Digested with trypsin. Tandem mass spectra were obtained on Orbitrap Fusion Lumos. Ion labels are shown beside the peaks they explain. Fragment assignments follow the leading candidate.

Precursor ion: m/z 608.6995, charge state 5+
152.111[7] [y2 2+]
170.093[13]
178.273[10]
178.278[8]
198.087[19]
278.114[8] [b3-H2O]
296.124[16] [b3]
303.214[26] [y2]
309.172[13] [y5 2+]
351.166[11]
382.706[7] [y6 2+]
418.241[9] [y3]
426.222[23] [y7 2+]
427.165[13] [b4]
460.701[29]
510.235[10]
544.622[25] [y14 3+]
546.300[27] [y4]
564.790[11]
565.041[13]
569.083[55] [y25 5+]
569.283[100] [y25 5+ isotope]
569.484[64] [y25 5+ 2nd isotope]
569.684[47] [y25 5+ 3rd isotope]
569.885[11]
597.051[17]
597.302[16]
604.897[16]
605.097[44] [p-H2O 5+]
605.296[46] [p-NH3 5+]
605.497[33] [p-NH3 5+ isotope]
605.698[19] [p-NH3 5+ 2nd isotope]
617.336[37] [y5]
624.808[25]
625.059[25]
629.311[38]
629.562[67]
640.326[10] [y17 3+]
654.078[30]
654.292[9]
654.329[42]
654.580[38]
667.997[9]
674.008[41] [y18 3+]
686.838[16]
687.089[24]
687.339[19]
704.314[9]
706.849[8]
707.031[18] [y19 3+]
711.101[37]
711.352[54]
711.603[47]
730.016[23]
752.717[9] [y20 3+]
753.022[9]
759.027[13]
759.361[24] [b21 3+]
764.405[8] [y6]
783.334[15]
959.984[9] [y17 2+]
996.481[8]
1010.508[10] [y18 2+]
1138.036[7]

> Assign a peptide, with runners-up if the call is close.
{"[Gln->pyro-Glu]-QSPMVEEHVTSAEERPIVADSFAQDKR": "90%"}